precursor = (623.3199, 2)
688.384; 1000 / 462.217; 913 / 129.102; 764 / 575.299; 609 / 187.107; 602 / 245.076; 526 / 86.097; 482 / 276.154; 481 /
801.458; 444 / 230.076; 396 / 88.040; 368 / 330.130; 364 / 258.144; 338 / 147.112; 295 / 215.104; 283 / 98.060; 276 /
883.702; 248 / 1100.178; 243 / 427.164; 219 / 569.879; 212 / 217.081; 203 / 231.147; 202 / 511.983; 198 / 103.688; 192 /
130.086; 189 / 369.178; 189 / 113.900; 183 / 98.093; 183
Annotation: 147.112 -> y1 +K; 276.154 -> y2 +E; 462.217 -> y4 +AD; 575.299 -> y5 +I; 688.384 -> y6 +L; 230.076 -> b2 +DN; 129.102 -> y1-18; 130.086 -> y1-17; 258.144 -> y2-18; 88.040 -> a1; 217.081 -> internal-DE-28; 245.076 -> internal-DE; 86.097 -> immonium L/I
Peptide: DNNTLLIADEK (99%)
Precursor mass error: +0.3 ppm; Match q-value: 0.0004; Protein: Uncharacterized protein (BKM63_00685, A0A1J7CWV5); Protein's organism: Flavobacterium johnsoniae

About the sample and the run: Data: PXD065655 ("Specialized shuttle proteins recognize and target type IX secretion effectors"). Organism: Flavobacterium johnsoniae. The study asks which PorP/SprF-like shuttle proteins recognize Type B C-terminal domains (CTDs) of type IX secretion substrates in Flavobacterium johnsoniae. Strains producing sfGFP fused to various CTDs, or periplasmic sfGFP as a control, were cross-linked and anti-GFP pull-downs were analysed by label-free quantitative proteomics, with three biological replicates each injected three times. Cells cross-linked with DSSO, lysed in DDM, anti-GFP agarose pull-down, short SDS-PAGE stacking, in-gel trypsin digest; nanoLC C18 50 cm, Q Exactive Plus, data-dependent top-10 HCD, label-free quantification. Sample details: strain: CJ1827 (streptomycin-resistant derivative of ATCC 17061); material: cell lysate; medium: Casitone Yeast Extract (CYE); extract: anti-GFP co-immunoprecipitation after DSSO cross-linking. Enzymatic digestion was performed using trypsin. The mass spectrometer was Q Exactive Plus. Note that fragments of known charge are reported as if singly charged.